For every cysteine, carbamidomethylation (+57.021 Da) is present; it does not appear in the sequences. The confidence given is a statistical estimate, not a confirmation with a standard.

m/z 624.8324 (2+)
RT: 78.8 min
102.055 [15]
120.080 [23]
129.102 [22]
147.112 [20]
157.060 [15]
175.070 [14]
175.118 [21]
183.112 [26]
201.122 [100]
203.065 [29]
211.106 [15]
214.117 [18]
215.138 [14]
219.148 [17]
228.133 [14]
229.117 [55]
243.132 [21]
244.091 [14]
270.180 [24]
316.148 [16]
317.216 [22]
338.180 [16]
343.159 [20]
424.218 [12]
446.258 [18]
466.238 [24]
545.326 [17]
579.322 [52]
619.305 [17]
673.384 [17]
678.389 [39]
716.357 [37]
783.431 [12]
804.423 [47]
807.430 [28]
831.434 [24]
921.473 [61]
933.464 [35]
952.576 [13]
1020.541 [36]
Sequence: EVVNEVLQYR
Confidence in the match: very high
Alternatives: none found
Mods: none | Formula: C55H89N15O18 | Precursor mass error: -0.6 ppm | Bonds covered: 8 of 9 | Taxon: Sparus aurata | Neutral mass: 1247.650 Da
Fragment matches:
102.055 a1
175.118 y1
201.122 a2
211.106 b2-H2O
214.117 int(VN)
229.117 b2
244.091 int(NE)
338.180 y2
343.159 int(VNE)
424.218 b4-H2O
466.238 y3
579.322 y4
678.389 y5
807.430 y6
921.473 y7
1020.541 y8
Probably mixed in: SDLEMQVEGLK [z=2] - y1 147.112, b2 203.065, b3 316.148, y3 317.216, y4 446.258, y5 545.326, y6 673.384, y7 804.423, y8 933.464

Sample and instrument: The sample comes from Sparus aurata. Experimental condition: material: skin mucus; treatment: hypoxia. Enzyme used for proteolysis: trypsin. Acquired on Q Exactive.